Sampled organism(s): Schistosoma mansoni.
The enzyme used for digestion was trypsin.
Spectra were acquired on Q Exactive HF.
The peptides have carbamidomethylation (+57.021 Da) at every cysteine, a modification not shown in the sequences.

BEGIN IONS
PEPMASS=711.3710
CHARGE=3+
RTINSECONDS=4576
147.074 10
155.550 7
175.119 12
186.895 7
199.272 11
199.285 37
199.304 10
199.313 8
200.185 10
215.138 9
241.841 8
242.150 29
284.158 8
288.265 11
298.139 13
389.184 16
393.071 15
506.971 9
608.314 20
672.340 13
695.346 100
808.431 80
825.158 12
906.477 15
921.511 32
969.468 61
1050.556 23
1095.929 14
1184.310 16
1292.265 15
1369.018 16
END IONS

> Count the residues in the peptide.
It has 20 residues.

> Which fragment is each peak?
175.12 = y1, 608.31 = y5, 695.35 = y6, 808.43 = y7, 921.51 = y8, 1050.56 = y9, 242.15 = b3, 389.18 = b4, 672.34 = b7, 969.47 = b10, 284.16 = internal-PVS, 298.14 = internal-PEA

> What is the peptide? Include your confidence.
AGLM(+15.99)PVSPEAIELLSNYGVR (confidence 99%)

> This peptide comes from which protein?
Adducin related protein (G4V775), residues 216 to 235 (shared; other genes: 3).